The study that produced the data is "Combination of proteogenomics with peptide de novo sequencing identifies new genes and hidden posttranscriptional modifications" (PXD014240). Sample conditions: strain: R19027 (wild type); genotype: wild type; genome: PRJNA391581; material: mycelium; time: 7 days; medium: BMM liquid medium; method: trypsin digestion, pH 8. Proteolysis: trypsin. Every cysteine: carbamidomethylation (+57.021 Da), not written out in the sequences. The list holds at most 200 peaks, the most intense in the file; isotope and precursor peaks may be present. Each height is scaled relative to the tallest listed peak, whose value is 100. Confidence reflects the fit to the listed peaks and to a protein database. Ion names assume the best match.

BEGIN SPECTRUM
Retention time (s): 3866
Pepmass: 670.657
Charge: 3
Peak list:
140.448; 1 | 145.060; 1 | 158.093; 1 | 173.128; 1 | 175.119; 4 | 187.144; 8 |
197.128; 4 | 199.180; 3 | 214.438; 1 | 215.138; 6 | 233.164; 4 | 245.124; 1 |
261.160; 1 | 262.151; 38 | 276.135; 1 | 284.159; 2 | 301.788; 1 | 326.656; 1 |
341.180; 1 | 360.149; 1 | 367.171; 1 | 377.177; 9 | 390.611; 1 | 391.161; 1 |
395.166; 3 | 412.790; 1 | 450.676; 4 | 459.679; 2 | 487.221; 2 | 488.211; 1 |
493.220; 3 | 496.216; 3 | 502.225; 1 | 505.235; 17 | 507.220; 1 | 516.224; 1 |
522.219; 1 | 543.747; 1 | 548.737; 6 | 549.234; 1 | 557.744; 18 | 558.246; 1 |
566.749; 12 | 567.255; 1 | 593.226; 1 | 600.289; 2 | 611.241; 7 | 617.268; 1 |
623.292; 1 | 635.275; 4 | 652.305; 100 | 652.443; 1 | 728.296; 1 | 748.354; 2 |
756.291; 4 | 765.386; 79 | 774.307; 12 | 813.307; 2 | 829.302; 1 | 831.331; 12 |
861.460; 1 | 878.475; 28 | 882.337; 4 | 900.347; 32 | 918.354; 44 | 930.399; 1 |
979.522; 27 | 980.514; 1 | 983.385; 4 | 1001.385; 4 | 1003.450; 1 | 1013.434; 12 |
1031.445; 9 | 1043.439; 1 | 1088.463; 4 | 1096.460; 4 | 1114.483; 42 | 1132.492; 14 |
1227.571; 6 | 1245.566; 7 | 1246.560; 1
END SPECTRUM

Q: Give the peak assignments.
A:
652.305 → y5
765.386 → y6
918.354 → b9
1114.483 → b11-H2O
262.151 → y2
900.347 → b9-H2O
878.475 → y7
979.522 → y8
557.744 → b11-H2O 2+
505.235 → y4
1132.492 → b11
831.331 → b8
774.307 → b7
1013.434 → b10-H2O
566.749 → b11 2+
1031.445 → b10
377.177 → y3
187.144 → internal IT-CO
1245.566 → b12
611.241 → b6
1227.571 → b12-H2O
215.138 → internal IT
175.119 → y1
197.128 → internal IT-H2O
756.291 → b7-H2O
450.676 → b9-H2O 2+
635.275 → y5-NH3
233.164 → internal LF-CO
395.166 → b4
496.216 → b5
748.354 → y6-NH3
487.221 → y4-H2O
459.679 → b9 2+
1003.450 → a10
276.135 → internal FQ
558.246 → b11-H2O 2+ M+1
391.161 → internal FQD
593.226 → b6-H2O
326.656 → y5 2+
1246.560 → b12 M+1
507.220 → b10-H2O 2+
245.124 → y2-NH3
623.292 → b12 2+
158.093 → y1-NH3
488.211 → y4-NH3
567.255 → b11 2+ M+1
261.160 → internal LF
516.224 → b10 2+
367.171 → a4
360.149 → y3-NH3
145.060 → internal GS

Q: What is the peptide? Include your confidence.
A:
* AGEHTDYGSITLLFQDSR (firm)

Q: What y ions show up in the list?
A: y1, y2, y3, y4, y5, y6, y7 and y8.